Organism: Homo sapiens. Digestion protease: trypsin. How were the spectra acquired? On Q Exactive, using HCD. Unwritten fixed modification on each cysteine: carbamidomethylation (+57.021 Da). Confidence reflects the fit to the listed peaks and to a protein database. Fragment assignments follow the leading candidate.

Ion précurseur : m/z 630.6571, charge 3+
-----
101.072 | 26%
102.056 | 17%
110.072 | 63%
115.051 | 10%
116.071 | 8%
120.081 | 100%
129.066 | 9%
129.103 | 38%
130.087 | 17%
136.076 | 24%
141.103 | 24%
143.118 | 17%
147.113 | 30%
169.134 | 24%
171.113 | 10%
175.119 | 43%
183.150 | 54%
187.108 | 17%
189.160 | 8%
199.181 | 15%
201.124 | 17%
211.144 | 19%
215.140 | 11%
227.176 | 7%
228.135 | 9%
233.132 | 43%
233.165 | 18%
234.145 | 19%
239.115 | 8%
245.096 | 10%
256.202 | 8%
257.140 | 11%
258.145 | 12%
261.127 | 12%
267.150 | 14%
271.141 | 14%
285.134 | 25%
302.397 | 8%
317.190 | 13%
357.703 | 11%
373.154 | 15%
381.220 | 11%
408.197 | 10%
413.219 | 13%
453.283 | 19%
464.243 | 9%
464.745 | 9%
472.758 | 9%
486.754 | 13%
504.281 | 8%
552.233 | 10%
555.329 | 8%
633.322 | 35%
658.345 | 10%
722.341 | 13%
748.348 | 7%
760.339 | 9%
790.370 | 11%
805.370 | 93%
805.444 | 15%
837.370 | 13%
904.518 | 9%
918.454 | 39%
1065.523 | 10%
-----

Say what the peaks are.
175.119 -> y1 +R | 504.281 -> y4 +ETV | 633.322 -> y5 +E | 748.348 -> y6 +D | 805.370 -> y7 +G | 918.454 -> y8 +L | 1065.523 -> y9 +F | 211.144 -> b2 +PI | 453.283 -> b3 +K[+114.0429] | 413.219 -> b6^2+ +PM[+15.9949]Q | 486.754 -> b7^2+ +F | 183.150 -> a2 | 373.154 -> int PM[+15.9949]Q | 101.072 -> imm(Q) | 102.056 -> imm(E) | 120.081 -> imm(F)

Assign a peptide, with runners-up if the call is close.
PIK[+114.0429]PM[+15.9949]QFLGDEETVR
Estimated confidence: 90%